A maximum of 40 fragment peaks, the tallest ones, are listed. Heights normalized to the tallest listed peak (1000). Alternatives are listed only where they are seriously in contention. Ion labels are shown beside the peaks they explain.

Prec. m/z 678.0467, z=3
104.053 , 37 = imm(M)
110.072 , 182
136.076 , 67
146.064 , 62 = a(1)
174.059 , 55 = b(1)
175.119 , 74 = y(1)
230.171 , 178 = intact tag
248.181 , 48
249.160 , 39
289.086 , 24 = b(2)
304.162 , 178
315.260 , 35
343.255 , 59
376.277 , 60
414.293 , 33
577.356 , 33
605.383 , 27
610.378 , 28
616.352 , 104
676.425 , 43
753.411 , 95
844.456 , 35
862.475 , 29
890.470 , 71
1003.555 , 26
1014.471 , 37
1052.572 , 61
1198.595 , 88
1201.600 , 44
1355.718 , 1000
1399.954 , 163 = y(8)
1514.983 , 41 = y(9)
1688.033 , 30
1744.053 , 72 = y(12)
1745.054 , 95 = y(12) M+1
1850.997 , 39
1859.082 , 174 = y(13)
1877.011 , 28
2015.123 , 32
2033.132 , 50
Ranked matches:
- (ac)-MDGGDDGNLIIK(tmt)K(tmt)R | 90%
Mods: acetylation on the N-terminus, a TMT 6/10/11-plex tag on K12 and a TMT 6/10/11-plex tag on K13
Formula: C81[13C]8H152N22[15N]2O27S
Calculated monoisotopic mass: 2031.1189 Da
Error: -0.3 ppm
Share of listed intensity explained: 27%
Bonds covered: 5 of 13
Protein match: PSME3-interacting protein (PSME3IP1, Q9GZU8)
Observed mass: 2031.118 Da
Residues the ladder does not order: G3-D5, G7-K13

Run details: The sample originates from Homo sapiens. Sample conditions: strain: iPSC line with NKX2-1 GFP and SFTPC tdTomato reporters; material: iPSC-derived alveolar epithelial type 2 cells; genotype: doxycycline-inducible KRAS G12D in AAVS1; extract: whole proteome; tmt mix: doxycycline vs vehicle. Protein digestion was performed with trypsin. The measurements were made on Q Exactive HF-X. Fragment peaks have been charge-reduced to 1+ wherever their charge could be determined.